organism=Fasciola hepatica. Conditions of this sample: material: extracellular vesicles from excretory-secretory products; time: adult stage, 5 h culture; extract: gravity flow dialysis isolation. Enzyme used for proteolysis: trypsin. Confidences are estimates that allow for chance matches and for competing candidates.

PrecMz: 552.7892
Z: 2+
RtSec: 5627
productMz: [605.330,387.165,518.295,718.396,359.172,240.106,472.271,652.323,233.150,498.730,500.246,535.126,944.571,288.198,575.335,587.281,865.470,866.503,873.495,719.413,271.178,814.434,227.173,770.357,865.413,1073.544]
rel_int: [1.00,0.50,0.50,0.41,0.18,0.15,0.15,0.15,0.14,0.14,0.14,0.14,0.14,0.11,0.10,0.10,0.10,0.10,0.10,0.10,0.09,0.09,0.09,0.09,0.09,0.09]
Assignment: [-17.0265]-QQFLSETIR
Chance of being right: 0.99
Close rivals: n/a
Modified residues: cyclisation to pyroglutamate on the N-terminus | Monoisotopic mass: 1103.5611 Da | Error: +2.5 ppm | Share of listed intensity explained: 63% | Protein: Otoferlin (D915_003628, A0A4E0S279) | Residues: 270-278 | Residues the ladder does not order: Q1-Q2, E6-T7, I8-R9
Peak identities: {"605.330": "y5", "387.165": "b3", "518.295": "y4", "718.396": "y6", "359.172": "a3", "500.246": "b4", "288.198": "y2", "587.281": "b5", "865.470": "y7", "271.178": "y2-NH3"}